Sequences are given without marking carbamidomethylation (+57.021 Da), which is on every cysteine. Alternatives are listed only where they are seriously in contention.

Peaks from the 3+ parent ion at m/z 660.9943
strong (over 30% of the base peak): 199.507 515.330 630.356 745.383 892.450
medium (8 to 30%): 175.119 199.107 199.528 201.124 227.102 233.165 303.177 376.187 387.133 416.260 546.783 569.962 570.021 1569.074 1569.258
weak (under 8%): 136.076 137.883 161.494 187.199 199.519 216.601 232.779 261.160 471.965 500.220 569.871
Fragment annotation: [(175.119, "y1"), (303.177, "y2"), (416.260, "y3"), (515.330, "y4"), (630.356, "y5"), (745.383, "y6"), (892.450, "y7"), (261.160, "b2"), (376.187, "b3"), (233.165, "a2"), (199.107, "internal TP"), (227.102, "internal PE"), (387.133, "internal PEC"), (500.220, "internal PECI")]
Rank 1: LFDITPECIFDDVLQR, secure, 99%
PTMs: only the fixed ones; Formula: C89H137N21O28S; Intensity explained: 68%; Bonds covered: 9 of 15; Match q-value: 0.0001; Measured neutral mass: 1979.961 Da; Order not fixed by the main ion series: L1-F2, I4-I9

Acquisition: Source species: Schistosoma mansoni. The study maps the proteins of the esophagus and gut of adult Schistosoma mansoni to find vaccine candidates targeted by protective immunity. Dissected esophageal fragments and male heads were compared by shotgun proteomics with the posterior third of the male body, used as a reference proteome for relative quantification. Sample details: material: esophageal fragment; time: adult, 45 days after mouse infection. The peptides come from proteins digested with trypsin.